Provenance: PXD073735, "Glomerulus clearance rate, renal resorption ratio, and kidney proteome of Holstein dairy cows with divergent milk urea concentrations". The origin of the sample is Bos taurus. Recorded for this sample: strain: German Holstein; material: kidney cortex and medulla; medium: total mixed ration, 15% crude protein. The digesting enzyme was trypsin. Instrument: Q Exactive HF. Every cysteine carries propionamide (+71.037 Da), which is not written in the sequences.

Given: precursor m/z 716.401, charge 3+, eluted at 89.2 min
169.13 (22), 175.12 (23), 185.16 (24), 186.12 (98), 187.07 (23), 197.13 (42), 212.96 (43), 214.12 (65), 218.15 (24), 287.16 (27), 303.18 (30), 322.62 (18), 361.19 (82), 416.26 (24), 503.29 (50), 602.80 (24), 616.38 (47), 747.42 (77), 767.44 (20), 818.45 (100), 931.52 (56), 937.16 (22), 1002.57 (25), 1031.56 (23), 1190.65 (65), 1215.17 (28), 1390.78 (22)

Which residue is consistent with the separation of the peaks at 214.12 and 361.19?
With a residue mass of 147.07, phenylalanine (F) matches the gap of 147.07.

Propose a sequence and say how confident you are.
- NVFISPVSISTALAMLSLGAR	99%

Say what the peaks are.
169.13 is internal-PV-CO, 175.12 is y1, 186.12 is a2, 197.13 is internal-PV, 214.12 is b2, 303.18 is y3, 361.19 is b3, 416.26 is y4, 503.29 is y5, 616.38 is y6, 747.42 is y7, 818.45 is y8, 931.52 is y9, 1002.57 is y10, 1190.65 is y12, 1390.78 is y14

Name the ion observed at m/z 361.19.
The m/z 361.19 peak is b3, meaning the first 3 residues (NVF), charge 1+.

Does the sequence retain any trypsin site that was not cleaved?
Count: 0.